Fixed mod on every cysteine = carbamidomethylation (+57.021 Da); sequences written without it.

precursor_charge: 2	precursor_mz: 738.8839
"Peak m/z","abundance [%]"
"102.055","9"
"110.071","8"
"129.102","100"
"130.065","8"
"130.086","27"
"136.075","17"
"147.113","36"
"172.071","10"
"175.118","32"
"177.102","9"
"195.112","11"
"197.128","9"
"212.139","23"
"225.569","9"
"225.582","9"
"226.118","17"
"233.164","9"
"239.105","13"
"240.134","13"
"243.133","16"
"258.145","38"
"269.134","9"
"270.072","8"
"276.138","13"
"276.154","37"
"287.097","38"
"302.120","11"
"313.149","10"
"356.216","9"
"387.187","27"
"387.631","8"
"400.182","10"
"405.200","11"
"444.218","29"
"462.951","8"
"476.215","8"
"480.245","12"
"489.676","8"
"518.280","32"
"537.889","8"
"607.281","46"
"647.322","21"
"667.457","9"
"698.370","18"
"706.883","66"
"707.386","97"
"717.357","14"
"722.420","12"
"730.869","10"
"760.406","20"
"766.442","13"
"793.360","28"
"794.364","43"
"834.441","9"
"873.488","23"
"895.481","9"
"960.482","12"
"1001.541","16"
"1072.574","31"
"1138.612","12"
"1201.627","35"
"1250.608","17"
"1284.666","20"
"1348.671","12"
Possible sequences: {"KM[Oxidation]EAQILELEEK": "firm, 99%"}
PTMs: oxidation on M2 | Monoisotopic mass: 1475.7541 Da | Mass error: -0.6 ppm | Intensity explained: 55% | Observed mass: 1475.753 Da
Assigned peaks: Imm-E 102.055; y1-H2O 129.102; y1-NH3 130.086; y1 147.113; b2-CH4SO 212.139; y2-H2O 258.145; b2 276.138; y2 276.154; internal ILE 356.216; y3-H2O 387.187; y3 405.200; b4 476.215; b8^2 480.245; y4 518.280; y5 647.322; parent-CH4SO^2 706.883; parent-CH4SO^2 isotope 707.386; b6 717.357; y6 760.406; b7-CH4SO 766.442; y7 873.488; b8-CH4SO 895.481; y8 1001.541; b9 1072.574; y11-CH4SO 1284.666; y11 1348.671

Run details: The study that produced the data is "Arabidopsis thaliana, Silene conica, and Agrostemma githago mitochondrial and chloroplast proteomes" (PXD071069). Sample conditions: organism: Arabidopsis thaliana; strain: Col-0; material: purified chloroplasts from rosette leaves; time: about 9 weeks after sowing; medium: potting mix, short day (10 h light); extract: PreOmics iST lysis, S-trap tryptic digest. The digest was prepared with trypsin. Tandem mass spectra were obtained on Q Exactive HF by means of HCD fragmentation.